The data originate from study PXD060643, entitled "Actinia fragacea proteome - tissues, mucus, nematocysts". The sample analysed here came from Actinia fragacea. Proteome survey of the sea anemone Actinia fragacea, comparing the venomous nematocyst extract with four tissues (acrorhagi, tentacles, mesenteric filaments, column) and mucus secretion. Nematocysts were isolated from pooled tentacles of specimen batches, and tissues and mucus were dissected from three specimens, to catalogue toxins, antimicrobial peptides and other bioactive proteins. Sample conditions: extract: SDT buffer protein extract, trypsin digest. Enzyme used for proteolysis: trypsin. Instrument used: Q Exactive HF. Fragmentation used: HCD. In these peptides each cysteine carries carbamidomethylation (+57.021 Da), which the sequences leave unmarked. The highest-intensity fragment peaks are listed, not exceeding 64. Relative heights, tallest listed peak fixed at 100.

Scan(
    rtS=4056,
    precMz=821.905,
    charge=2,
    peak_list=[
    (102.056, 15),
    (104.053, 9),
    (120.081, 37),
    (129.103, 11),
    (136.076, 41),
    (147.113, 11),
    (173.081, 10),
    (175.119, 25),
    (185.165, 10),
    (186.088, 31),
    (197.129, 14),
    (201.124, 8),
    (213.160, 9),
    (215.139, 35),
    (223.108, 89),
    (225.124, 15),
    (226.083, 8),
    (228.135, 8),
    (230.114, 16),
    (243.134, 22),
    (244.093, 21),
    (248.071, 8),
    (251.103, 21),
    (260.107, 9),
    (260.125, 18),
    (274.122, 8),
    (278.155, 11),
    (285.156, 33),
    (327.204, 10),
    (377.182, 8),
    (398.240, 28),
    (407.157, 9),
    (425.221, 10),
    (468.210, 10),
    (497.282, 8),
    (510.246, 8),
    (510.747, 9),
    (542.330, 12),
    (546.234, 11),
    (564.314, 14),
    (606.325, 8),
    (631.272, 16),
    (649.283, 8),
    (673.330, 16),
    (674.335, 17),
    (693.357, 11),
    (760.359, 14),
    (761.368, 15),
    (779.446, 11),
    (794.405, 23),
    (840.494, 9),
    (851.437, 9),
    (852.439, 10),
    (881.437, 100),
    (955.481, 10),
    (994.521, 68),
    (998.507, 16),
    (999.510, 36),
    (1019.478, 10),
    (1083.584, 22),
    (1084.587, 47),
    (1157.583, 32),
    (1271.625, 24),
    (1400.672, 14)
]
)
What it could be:
  ELENYLSTEFLER [99%]
PTMs: none; Chemical formula: C73H111N17O26; Theoretical neutral mass: 1641.7886 Da; Explained intensity: 45%; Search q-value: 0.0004; Observed mass: 1641.795 Da
Assignments: a1 at 102.06, imm F at 120.08, imm Y at 136.08, y1 at 175.12, internal LS at 201.12, a2 at 215.14, b2-H2O at 225.12, internal EN-H2O at 226.08, b2 at 243.13, internal EN at 244.09, internal ENY at 407.16, b4-H2O at 468.21, y4 at 564.31, b5-H2O at 631.27, b5 at 649.28, y5 at 693.36, y6 at 794.41, y7 at 881.44, y8 at 994.52, y9 at 1157.58, y10 at 1271.63, y11 at 1400.67